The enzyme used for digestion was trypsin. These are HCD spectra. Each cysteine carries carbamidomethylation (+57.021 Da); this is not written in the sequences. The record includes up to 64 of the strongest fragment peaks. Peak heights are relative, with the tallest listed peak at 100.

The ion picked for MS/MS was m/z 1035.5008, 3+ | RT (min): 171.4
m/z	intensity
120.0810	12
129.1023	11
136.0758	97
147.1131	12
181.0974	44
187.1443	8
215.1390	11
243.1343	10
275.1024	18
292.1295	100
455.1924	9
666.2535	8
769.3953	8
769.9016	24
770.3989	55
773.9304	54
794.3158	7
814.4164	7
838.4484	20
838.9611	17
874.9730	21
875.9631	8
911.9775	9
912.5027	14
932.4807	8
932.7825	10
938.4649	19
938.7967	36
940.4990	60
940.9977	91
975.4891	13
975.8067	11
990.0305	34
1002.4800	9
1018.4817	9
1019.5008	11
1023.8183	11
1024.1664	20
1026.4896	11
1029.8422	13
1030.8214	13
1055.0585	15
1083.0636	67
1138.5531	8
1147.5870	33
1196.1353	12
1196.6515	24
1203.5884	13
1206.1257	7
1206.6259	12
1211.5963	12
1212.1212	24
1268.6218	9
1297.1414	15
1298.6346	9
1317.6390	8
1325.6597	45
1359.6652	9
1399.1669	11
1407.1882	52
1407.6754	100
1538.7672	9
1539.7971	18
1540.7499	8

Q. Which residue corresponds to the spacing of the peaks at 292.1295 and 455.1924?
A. With a residue mass of 163.0633, tyrosine (Y) matches the gap of 163.0629.

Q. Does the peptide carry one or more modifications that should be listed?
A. No, none to report.

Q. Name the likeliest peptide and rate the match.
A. YQYGGNQEGEVGFEPCYAEVLRVVRGK (very strong, 99%)

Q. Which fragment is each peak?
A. 292.1295 is b2, 136.0758 is immonium Y, 940.9977 is y16++ iso1, 1083.0636 is y19++, 940.4990 is y16++, 773.9304 is y13++, 1407.1882 is y25++, 1325.6597 is y24++, 938.7967 is y25+++ iso1, 990.0305 is y17++, 1147.5870 is y20++, 838.4484 is y14++, 938.4649 is y25+++, 275.1024 is b2-NH3, 1297.1414 is y23++, 1029.8422 is precursor-NH3+++, 1211.5963 is y21++, 147.1131 is y1, 120.0810 is immonium F, 129.1023 is y1-H2O, 455.1924 is b3, 911.9775 is y15++, 1268.6218 is y22++, 666.2535 is b6-NH3, 794.3158 is b7-NH3